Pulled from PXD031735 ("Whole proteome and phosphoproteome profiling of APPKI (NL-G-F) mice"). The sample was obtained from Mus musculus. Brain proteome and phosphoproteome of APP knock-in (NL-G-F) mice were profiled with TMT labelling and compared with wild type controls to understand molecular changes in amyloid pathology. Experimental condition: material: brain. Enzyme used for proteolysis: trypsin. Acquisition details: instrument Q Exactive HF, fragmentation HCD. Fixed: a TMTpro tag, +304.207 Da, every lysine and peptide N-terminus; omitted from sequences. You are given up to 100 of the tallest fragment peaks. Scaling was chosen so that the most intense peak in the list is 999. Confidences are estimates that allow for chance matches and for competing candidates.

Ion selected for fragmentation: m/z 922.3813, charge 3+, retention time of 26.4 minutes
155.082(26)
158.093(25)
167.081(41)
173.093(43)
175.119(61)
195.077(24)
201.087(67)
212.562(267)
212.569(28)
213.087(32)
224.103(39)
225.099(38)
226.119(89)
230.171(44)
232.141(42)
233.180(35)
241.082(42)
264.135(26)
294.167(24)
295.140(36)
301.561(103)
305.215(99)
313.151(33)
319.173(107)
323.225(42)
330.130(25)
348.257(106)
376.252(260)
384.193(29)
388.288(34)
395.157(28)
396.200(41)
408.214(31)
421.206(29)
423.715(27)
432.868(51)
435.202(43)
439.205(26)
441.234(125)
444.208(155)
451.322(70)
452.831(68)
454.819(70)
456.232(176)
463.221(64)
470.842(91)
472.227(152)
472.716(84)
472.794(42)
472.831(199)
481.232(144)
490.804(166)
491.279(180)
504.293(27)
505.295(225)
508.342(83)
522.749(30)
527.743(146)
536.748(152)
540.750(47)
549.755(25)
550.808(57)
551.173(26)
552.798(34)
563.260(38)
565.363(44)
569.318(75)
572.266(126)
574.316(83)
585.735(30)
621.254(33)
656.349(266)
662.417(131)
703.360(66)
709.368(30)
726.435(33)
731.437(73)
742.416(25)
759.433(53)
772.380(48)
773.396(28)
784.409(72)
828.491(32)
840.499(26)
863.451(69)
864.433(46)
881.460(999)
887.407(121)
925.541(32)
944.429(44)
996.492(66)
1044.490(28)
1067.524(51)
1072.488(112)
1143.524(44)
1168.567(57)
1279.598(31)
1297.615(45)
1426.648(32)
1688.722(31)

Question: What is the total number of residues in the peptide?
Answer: A total of 22 residues.

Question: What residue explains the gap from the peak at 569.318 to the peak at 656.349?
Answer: That is a gap of 87.031, so it matches serine (S) (residue mass 87.032).

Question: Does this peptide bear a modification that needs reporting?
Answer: Yes (phosphorylation on S3 and phosphorylation on S5).

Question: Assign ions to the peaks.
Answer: y1 175.119 | y2 232.141 | y3 319.173 | y4 456.232 | y5 569.318 | y6 656.349 | y7 784.409 | y8 881.460 | y8^2 441.234 | y9 996.492 | y10 1067.524 | y11 1168.567 | y12 1297.615 | y13 1426.648 | b1 376.252 | b2 505.295 | y1-NH3 158.093 | y4-NH3 439.205 | y7-NH3^2 384.193 | y8-H2O 863.451 | y8-NH3 864.433 | y12-H2O 1279.598 | b3-H3PO4 574.316 | b4-H3PO4 703.360 | a1 348.257 | int(PQS-H2O) 295.140 | int(PQS) 313.151 | int(AEE) 330.130 | cleaved tag 305.215

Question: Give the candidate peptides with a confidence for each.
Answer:
1. AES(ph)ES(ph)DGQAEETADPQSLHSGR (99%)